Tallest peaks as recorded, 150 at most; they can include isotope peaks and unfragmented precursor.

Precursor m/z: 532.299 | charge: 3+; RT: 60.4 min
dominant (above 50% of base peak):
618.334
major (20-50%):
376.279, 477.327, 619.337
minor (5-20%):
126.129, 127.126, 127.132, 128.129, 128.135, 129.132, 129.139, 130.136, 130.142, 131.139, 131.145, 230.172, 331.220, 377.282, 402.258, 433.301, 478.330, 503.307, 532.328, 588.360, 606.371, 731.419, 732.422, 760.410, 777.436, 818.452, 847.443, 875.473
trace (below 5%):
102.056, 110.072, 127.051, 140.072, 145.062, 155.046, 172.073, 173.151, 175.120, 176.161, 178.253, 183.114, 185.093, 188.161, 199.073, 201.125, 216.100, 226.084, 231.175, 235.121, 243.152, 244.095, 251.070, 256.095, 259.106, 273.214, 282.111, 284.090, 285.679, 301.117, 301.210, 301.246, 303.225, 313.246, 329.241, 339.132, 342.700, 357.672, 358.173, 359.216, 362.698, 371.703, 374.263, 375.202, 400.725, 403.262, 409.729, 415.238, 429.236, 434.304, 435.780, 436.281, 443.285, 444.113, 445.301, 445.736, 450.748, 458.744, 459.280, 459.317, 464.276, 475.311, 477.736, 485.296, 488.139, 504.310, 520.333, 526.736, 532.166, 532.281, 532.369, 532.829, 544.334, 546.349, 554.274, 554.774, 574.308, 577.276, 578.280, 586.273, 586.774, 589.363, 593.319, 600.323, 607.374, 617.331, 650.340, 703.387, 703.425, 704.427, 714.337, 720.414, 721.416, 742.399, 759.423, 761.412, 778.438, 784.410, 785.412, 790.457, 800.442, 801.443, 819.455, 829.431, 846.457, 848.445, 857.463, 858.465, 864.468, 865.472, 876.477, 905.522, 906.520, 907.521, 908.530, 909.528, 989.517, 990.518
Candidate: (tmt)-TATDISGNETK(tmt) - 99%
PTMs: a TMT 6/10/11-plex tag on the N-terminus and a TMT 6/10/11-plex tag on K11
Backbone bonds with an ion: 10 of 10
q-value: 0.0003
Observed mass: 1593.875 Da
Termini: one end was not made by the enzyme
Stretches of unproven order: none
Assignments: 376.279 -> y1, 477.327 -> y2, 606.371 -> y3, 720.414 -> y4, 777.436 -> y5, 864.468 -> y6, 331.220 -> b1, 402.258 -> b2, 503.307 -> b3, 618.334 -> b4, 731.419 -> b5, 818.452 -> b6, 875.473 -> b7, 989.517 -> b8, 459.317 -> y2-H2O, 588.360 -> y3-H2O, 703.387 -> y4-NH3, 759.423 -> y5-H2O, 760.410 -> y5-NH3, 846.457 -> y6-H2O, 847.443 -> y6-NH3, 485.296 -> b3-H2O, 600.323 -> b4-H2O, 800.442 -> b6-H2O, 857.463 -> b7-H2O, 303.225 -> a1, 374.263 -> a2, 475.311 -> a3, 703.425 -> a5, 790.457 -> a6, 127.051 -> internal-SG-H2O, 145.062 -> internal-SG, 172.073 -> internal-GN, 183.114 -> internal-IS-H2O, 201.125 -> internal-IS, 216.100 -> internal-NE-CO, 226.084 -> internal-NE-H2O, 244.095 -> internal-NE, 259.106 -> internal-SGN, 301.117 -> internal-GNE, 102.056 -> immonium E, 230.172 -> intact tag, 126.129 -> reporter ion, 127.126 -> reporter ion, 127.132 -> reporter ion, 128.129 -> reporter ion, 128.135 -> reporter ion, 129.132 -> reporter ion, 129.139 -> reporter ion, 130.136 -> reporter ion, 130.142 -> reporter ion, 131.139 -> reporter ion, 131.145 -> reporter ion, 231.175 -> intact tag isotope, 377.282 -> y1 isotope, 403.262 -> b2 isotope, 478.330 -> y2 isotope, 504.310 -> b3 isotope, 589.363 -> y3-H2O isotope, 607.374 -> y3 isotope, 619.337 -> b4 isotope, 704.427 -> a5 isotope, 721.416 -> y4 isotope, 732.422 -> b5 isotope, 761.412 -> y5-NH3 isotope, 778.438 -> y5 isotope, 801.443 -> b6-H2O isotope, 819.455 -> b6 isotope, 848.445 -> y6-NH3 isotope, 858.465 -> b7-H2O isotope, 865.472 -> y6 isotope, 876.477 -> b7 isotope, 990.518 -> b8 isotope

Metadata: Origin (species): Desulfitobacterium hafniense DCB-2. Recorded for this sample: strain: DCB-2; material: cells; extract: OFF-Gel peptide fraction; fraction: 02. Digestion enzyme: trypsin. For these measurements the instrument was Orbitrap Fusion Lumos and fragmentation was done by HCD.